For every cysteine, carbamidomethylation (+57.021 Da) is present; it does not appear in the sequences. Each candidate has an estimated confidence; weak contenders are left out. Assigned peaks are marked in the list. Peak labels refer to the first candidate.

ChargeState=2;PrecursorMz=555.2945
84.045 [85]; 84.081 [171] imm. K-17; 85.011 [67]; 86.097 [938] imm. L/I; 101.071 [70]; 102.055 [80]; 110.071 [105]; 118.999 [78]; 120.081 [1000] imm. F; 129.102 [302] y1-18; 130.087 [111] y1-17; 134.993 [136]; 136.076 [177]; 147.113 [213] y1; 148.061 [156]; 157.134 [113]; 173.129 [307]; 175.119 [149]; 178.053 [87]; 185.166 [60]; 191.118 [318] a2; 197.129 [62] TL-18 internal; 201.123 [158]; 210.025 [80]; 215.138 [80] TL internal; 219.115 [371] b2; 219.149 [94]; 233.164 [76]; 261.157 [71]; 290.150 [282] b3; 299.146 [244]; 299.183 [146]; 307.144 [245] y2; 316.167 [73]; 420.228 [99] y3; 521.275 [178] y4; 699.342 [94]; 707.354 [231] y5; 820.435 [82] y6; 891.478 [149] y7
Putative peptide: FAAIWTLCK
How sure: secure, 99%
Modifications: only the fixed ones
Mass error: +0.5 ppm
Backbone bonds with an ion: 7 of 8
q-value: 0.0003
From protein: DNA-directed RNA polymerase II subunit RPB1 (RPO21, P04050)
Observed mass: 1108.574 Da
Order not shown by the fragments: F1-A2

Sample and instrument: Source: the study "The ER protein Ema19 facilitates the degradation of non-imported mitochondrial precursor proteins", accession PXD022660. The study covers Chlamydomonas reinhardtii and Saccharomyces cerevisiae. Protease used: trypsin. Acquisition instrument: Q Exactive HF. The peak lists were processed by MaxQuant, which moves fragments of known charge to their 1+ m/z.